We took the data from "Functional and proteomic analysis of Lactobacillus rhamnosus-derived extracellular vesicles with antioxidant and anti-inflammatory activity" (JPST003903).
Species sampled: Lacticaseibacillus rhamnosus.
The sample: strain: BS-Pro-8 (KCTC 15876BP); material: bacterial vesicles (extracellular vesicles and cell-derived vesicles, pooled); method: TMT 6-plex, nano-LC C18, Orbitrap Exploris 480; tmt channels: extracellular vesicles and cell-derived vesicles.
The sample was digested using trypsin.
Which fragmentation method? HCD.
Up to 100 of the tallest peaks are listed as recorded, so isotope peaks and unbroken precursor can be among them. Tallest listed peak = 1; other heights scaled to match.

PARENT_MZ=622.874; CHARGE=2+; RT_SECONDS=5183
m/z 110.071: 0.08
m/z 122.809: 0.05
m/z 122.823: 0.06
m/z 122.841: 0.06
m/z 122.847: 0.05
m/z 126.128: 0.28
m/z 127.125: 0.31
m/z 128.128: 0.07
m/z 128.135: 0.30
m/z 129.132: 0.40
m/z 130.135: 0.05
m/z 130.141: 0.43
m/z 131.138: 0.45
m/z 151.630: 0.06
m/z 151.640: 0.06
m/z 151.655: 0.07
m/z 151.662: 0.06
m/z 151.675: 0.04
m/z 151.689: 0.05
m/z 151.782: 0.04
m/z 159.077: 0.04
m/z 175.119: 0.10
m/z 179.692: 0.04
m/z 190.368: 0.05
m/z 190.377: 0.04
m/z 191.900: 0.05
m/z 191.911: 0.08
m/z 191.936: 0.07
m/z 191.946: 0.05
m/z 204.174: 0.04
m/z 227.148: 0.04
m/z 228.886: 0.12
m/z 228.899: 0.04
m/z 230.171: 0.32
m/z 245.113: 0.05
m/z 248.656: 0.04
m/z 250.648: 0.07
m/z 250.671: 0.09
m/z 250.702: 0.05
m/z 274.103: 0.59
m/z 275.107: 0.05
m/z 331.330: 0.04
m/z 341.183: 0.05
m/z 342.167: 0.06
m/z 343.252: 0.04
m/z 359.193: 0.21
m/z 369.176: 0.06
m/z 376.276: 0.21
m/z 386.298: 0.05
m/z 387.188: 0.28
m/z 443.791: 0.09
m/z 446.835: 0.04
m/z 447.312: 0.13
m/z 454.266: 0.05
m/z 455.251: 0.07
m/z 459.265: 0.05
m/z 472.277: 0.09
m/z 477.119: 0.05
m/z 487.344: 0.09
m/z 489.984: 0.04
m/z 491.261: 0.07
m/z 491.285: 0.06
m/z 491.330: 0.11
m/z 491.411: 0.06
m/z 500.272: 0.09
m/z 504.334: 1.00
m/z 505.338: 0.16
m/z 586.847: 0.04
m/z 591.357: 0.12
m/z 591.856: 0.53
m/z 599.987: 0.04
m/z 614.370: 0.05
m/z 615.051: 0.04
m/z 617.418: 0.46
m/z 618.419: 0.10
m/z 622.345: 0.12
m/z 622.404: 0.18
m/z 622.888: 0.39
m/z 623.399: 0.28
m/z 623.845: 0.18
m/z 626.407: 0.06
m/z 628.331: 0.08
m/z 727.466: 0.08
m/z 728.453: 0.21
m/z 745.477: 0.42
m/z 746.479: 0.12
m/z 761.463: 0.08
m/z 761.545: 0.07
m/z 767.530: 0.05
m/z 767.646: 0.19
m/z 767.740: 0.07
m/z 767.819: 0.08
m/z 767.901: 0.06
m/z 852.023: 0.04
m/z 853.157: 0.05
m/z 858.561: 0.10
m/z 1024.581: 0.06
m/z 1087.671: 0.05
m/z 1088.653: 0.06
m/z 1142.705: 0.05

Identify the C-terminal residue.
K, lysine.

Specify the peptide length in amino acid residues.
Residue count: 10.

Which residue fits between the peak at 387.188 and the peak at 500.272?
The difference is 113.084, which corresponds to leucine or isoleucine (L/I), residue mass 113.084.

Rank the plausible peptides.
TGDLIQIGAK(+229.16) [firm]

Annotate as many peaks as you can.
126.128 [reporter ion]; 127.125 [reporter ion]; 128.128 [reporter ion]; 128.135 [reporter ion]; 129.132 [reporter ion]; 130.135 [reporter ion]; 130.141 [reporter ion]; 131.138 [reporter ion]; 159.077 [b2]; 230.171 [whole tag]; 274.103 [b3]; 275.107 [b3 M+1]; 359.193 [a4]; 369.176 [b4-H2O]; 376.276 [y1]; 387.188 [b4]; 447.312 [y2]; 472.277 [a5]; 500.272 [b5]; 504.334 [y3]; 505.338 [y3 M+1]; 617.418 [y4]; 618.419 [y4 M+1]; 628.331 [b6]; 728.453 [y5-NH3]; 745.477 [y5]; 746.479 [y5 M+1]; 858.561 [y6]

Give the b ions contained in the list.
b2, b3, b4, b5 and b6.

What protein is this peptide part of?
ATP-dependent Clp protease ATP-binding subunit (CYJ91_12930, A0AAP8LV19), residues 799 to 808; number of other genes with the same peptide: 3.

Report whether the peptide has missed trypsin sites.
Zero missed sites.

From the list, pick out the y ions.
y1, y2, y3, y4, y5 and y6.